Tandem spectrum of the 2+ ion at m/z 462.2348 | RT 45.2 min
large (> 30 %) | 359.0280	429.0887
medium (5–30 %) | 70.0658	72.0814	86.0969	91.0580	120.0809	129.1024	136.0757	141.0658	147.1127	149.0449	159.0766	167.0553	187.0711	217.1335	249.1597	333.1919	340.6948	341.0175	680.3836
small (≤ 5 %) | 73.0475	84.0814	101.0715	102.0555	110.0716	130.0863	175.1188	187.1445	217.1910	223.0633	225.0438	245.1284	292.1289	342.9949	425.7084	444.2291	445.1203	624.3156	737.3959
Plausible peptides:
- GELYQWK - very likely, 95%
Mods: none; Molecular formula: C44H62N10O12; Explained intensity: 25%; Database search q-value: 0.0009; Protein: E3 ubiquitin-protein ligase UBR5 (Ubr5, Q80TP3); Species: Mus musculus; Order not shown by the fragments: G1-E2, Y4-Q5
Identified fragments: 147.1127: y1 | 333.1919: y2 | 624.3156: y4 | 737.3959: y5 | 187.0711: b2 | 129.1024: y1-18 | 130.0863: y1-17 | 159.0766: a2 | 84.0814: immonium K-17 | 86.0969: immonium L/I | 101.0715: immonium Q | 102.0555: immonium E | 136.0757: immonium Y

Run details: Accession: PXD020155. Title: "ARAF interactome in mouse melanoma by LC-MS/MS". The biological source of the sample is Mus musculus. Sample details: strain: NRAS-mutated mouse melanoma cells; material: cultured melanoma cells; medium: HAM F-12 with 10% fetal bovine serum; extract: anti-ARAF immunoprecipitation, on-bead tryptic digest. The sample was digested using trypsin. These are HCD spectra acquired on Q Exactive HF-X.